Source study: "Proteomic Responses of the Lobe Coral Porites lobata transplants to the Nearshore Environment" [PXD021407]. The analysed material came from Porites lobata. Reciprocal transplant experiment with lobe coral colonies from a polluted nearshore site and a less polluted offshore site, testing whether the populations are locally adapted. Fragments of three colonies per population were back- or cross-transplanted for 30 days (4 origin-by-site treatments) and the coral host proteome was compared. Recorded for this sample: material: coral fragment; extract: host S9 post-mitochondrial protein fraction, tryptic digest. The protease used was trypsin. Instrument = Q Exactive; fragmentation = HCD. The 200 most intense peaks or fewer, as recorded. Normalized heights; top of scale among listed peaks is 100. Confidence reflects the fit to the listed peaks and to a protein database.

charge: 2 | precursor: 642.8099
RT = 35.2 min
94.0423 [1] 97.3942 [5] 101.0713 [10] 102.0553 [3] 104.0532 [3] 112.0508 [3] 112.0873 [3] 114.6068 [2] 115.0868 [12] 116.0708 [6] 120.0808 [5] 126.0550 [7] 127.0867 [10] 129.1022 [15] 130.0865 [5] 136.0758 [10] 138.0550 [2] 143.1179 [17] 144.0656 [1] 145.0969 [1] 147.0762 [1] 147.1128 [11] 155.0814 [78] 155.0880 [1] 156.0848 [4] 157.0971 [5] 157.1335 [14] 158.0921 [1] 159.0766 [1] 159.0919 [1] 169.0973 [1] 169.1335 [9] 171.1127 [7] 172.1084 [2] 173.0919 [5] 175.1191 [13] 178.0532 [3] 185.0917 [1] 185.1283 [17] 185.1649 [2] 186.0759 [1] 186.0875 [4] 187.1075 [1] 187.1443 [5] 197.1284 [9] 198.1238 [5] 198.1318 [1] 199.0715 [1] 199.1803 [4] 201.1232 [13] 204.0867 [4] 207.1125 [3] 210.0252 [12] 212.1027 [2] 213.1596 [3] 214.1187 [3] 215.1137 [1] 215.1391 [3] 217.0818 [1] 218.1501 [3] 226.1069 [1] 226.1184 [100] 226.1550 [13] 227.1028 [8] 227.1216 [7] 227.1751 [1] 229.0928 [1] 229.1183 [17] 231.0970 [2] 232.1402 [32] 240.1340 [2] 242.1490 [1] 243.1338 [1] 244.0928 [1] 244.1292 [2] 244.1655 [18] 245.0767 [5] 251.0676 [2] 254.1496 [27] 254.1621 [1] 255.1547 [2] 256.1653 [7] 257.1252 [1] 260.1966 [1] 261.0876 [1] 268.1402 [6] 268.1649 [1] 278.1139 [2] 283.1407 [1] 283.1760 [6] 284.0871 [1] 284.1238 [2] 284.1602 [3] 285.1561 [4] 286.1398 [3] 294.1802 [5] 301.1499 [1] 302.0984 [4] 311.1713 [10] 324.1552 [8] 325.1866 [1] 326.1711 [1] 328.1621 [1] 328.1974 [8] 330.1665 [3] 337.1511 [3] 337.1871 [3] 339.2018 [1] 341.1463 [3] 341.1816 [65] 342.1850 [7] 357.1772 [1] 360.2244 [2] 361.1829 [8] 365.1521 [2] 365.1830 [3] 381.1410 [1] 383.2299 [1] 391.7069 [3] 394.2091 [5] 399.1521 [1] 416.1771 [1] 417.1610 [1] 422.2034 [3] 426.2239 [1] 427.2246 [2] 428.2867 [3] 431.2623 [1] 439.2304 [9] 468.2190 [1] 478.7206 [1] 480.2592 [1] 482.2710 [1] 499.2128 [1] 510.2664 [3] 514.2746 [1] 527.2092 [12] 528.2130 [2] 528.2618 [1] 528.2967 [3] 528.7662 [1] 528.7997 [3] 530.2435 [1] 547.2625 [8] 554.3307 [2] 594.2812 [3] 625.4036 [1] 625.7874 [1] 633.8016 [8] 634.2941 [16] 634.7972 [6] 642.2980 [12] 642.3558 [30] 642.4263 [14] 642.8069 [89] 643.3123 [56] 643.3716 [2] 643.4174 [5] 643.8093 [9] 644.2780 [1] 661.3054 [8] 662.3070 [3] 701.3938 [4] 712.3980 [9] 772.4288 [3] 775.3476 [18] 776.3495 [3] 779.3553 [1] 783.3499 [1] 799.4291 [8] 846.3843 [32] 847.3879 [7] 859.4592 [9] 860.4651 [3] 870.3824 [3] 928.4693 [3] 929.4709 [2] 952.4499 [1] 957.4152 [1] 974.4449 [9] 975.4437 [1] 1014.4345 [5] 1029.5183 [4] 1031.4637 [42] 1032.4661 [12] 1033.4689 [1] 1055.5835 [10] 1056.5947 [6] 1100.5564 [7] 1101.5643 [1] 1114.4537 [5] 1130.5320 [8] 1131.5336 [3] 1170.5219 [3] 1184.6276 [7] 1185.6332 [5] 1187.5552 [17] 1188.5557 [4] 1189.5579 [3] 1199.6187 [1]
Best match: PGVGQANNWEGR
How sure: 99%
Mods: none
Molecular formula: C54H81N19O18
Calculated mass: 1283.6007 Da
Mass error: +3.5 ppm
Order not fixed by the main ion series: none
Peak annotations:
ion	m/z
y(1)+ +R	175.1191
y(2)+ +G	232.1402
y(3)+ +E	361.1829
y(4)+ +W	547.2625
y(5)+ +N	661.3054
y(6)+ +N	775.3476
y(7)+ +A	846.3843
y(8)+ +Q	974.4449
y(9)+ +G	1031.4637
y(10)+ +V	1130.5320
y(11)+ +G	1187.5552
y(11)++	594.2812
b(2)+ +PG	155.0814
b(3)+ +V	254.1496
b(4)+ +G	311.1713
b(5)+ +Q	439.2304
b(6)+ +A	510.2664
y(1)-NH3+	158.0921
y(2)-NH3+	215.1137
y(8)-NH3+	957.4152
y(8)-H2O++	478.7206
y(9)-NH3+	1014.4345
y(11)-NH3+	1170.5219
b(5)-NH3+	422.2034
a(2)+	127.0867
a(3)+	226.1550
a(4)+	283.1760
a(6)+	482.2710
precursor-H2O++	633.8016
precursor-NH3++	634.2941
precursor++	642.8069
internal GVG	214.1187
internal GQA	257.1252
internal VGQ	285.1561
imm Q	101.0713
imm E	102.0553
imm R-NH3	112.0873
imm W	159.0919
b(2)+ iso1	156.0848
b(3)+ iso1	255.1547
precursor-NH3++ iso1	634.7972
precursor++ iso1	643.3123
precursor++ iso2	643.8093
y(5)+ iso1	662.3070
y(6)+ iso1	776.3495
y(7)+ iso1	847.3879
y(8)+ iso1	975.4437
y(9)+ iso1	1032.4661
y(9)+ iso2	1033.4689
y(10)+ iso1	1131.5336
y(11)+ iso1	1188.5557
y(11)+ iso2	1189.5579